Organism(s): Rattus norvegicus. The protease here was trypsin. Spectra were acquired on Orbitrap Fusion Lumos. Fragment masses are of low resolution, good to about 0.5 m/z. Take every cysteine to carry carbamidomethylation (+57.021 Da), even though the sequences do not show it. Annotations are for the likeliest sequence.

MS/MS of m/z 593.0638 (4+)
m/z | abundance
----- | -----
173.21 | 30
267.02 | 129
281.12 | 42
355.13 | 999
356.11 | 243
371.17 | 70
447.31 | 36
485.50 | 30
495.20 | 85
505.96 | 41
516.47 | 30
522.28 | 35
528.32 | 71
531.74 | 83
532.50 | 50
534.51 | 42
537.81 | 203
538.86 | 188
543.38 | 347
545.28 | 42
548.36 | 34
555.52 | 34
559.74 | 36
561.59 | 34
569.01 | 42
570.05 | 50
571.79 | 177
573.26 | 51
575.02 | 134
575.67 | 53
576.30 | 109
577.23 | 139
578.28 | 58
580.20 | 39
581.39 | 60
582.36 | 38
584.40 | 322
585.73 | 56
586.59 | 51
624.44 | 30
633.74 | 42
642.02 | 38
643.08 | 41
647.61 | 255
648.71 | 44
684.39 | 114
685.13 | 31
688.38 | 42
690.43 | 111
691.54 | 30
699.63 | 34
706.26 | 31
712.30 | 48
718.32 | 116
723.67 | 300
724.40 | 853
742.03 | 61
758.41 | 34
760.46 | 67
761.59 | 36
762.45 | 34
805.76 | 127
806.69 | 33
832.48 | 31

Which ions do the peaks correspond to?
447.31 -> y4, 576.30 -> y5, 760.46 -> y7, 495.20 -> y13+++, 723.67 -> y19+++, 758.41 -> b7, 805.76 -> b14++, 543.38 -> b10-H2O++, 173.21 -> a2, 575.02 -> b15+++ or y15-H2O+++, 647.61 -> y17+++ or y6, 761.59 -> y7 isotope

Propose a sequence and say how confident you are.
SLTQAKEESEKQLHLAEAQTK [99%]

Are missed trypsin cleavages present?
Missed cleavages: 2; C-terminal to K6 and K11.

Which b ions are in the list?
b7 and b14.